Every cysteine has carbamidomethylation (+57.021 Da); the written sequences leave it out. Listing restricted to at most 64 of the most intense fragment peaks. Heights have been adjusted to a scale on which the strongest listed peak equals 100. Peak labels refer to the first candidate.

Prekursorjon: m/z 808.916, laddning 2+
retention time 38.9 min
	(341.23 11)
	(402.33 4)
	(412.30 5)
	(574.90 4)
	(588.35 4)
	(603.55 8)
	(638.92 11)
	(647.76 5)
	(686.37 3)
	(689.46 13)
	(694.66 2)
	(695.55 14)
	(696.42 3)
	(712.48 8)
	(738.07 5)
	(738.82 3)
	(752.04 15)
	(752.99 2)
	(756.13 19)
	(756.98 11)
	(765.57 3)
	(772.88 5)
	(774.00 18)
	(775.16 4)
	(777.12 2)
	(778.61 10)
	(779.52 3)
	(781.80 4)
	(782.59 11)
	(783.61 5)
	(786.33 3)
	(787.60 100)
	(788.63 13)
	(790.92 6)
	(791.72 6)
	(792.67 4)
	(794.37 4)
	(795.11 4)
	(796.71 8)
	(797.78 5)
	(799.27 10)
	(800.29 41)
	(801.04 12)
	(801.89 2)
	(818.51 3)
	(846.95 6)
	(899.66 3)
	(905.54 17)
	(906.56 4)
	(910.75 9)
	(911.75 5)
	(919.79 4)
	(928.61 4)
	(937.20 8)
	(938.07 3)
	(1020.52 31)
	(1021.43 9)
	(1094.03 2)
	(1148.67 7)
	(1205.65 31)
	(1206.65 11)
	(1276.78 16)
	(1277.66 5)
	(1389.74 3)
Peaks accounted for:
m/z 402.33: y3 +NIR
m/z 588.35: y5 +GE
m/z 689.46: y6 +T
m/z 818.51: y7 +E
m/z 905.54: y8 +S
m/z 1020.52: y9 +D
m/z 1148.67: y10 +K
m/z 574.90: y10++
m/z 1205.65: y11 +G
m/z 603.55: y11++
m/z 1276.78: y12 +A
m/z 638.92: y12++
m/z 1389.74: y13 +L
m/z 695.55: y13++
m/z 752.04: y14++ +L
m/z 341.23: b3 +[Carbamyl]-ALL
m/z 412.30: b4 +A
m/z 712.48: b7 +GKD
m/z 928.61: b9 +SE
m/z 782.59: b8-NH3
m/z 800.29: prec-H2O++
m/z 783.61: b8-NH3 iso1
m/z 906.56: y8 iso1
m/z 1021.43: y9 iso1
m/z 1206.65: y11 iso1
m/z 1277.66: y12 iso1
Leading candidate: [Carbamyl]-ALLAGKDSETGENIR
Match confidence: fairly confident, 85%
Elemental formula: C66H113N21O26
Calculated mass: 1615.8166 Da
Matched intensity: 48%
Backbone bonds with an ion: 11 of 14
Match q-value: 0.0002
Taxon: Mus musculus

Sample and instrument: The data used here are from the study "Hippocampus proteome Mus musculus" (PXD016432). The origin of the sample is Mus musculus. The proteins underwent trypsin digestion. Mass spectrometer Orbitrap Fusion ETD, fragmentation CID. Fragment m/z values are accurate only to about 0.5.